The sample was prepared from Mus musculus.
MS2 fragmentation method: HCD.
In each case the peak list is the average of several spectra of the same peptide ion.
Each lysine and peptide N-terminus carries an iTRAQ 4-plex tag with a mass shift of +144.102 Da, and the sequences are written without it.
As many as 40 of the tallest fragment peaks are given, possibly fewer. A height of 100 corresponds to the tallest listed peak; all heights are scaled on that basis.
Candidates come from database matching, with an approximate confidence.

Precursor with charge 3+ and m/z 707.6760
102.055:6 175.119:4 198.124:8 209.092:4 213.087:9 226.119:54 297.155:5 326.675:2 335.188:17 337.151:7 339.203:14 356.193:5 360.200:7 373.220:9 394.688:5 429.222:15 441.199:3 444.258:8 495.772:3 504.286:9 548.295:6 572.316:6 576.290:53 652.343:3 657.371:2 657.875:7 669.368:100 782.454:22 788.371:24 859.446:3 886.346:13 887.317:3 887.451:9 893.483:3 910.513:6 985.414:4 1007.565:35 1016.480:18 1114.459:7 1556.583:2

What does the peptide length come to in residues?
It has 17 residues.

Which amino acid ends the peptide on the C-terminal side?
Arginine, symbol R.

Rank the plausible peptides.
1) SQS[Phospho]FPDVEPQLPQAPTR | high

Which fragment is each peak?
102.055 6 Imm-E
175.119 4 y1
198.124 8 int(PQ-CO)
209.092 4 ?
213.087 9 int(PD)
226.119 54 int(PQ)
297.155 5 int(PQA)
326.675 2 y6-NH3^2
335.188 17 y6^2
337.151 7 ?
339.203 14 int(PQL)
356.193 5 y3-NH3
360.200 7 b2
373.220 9 y3
394.688 5 ?
429.222 15 b3-H3PO4
441.199 3 int(PDVE)
444.258 8 y4
495.772 3 y9-NH3^2
504.286 9 y9^2
548.295 6 ?
572.316 6 y5
576.290 53 b4-H3PO4
652.343 3 y6-NH3
657.371 2 ?
657.875 7 ?
669.368 100 y6
782.454 22 y7
788.371 24 b6-H3PO4
859.446 3 ?
886.346 13 b6
887.317 3 ?
887.451 9 ?
893.483 3 y8-NH3
910.513 6 y8
985.414 4 b7
1007.565 35 y9
1016.480 18 b8-H3PO4
1114.459 7 b8
1556.583 2 ?

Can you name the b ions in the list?
b2, b6, b7 and b8.